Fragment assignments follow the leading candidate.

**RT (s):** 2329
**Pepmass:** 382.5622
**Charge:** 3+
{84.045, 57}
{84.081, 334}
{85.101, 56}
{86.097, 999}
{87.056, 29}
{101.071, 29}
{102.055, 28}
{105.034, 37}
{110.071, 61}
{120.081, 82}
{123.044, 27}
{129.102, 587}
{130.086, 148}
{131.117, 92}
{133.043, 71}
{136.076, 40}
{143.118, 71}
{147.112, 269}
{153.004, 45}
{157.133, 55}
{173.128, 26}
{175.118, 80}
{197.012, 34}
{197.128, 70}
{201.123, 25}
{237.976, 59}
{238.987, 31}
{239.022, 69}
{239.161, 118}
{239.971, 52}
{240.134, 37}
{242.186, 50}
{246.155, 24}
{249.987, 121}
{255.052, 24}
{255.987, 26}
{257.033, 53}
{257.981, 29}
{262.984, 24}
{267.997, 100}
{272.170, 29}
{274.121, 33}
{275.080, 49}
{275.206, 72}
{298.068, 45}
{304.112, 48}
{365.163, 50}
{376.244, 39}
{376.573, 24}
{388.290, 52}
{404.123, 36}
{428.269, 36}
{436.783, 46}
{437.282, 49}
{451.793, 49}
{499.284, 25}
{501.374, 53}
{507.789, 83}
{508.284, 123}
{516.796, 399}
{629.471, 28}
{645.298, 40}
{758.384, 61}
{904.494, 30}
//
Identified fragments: y1 at 147.112; y2 at 275.206; y3 at 388.290; y4 at 501.374; y5 at 629.471; y7++ at 436.783; y8++ at 516.796; b2 at 274.121; b5 at 645.298; b6 at 758.384; y1-H2O at 129.102; y1-NH3 at 130.086; y7-NH3++ at 428.269; y8-H2O++ at 507.789; y8-NH3++ at 508.284; int KL at 242.186; int C[Carbamidomethyl]N at 275.080; int C[Carbamidomethyl]NE at 404.123; imm(E-H2O) at 84.045; imm(K-NH3) at 84.081; imm(L/I) at 86.097; imm(N) at 87.056; imm(E) at 102.055; imm(C(cam)) at 133.043; y7++ iso1 at 437.282
Plausible peptides: {"LC[Carbamidomethyl]NEKLLKK": 0.99}
Calculated mass: 1144.6638 Da | Mass error: +0.8 ppm | Share of listed intensity explained: 66% | Cleavages seen: 7 of 8 | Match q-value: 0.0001 | From protein: RNA-binding protein RO60 (RO60, P10155) | Protein positions: 308-316 | Protein's organism: Homo sapiens | Precursor neutral mass: 1144.665 Da

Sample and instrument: Organisms in this study: Homo sapiens and Mus musculus. Digestion was done with trypsin. The spectra were recorded on Q Exactive.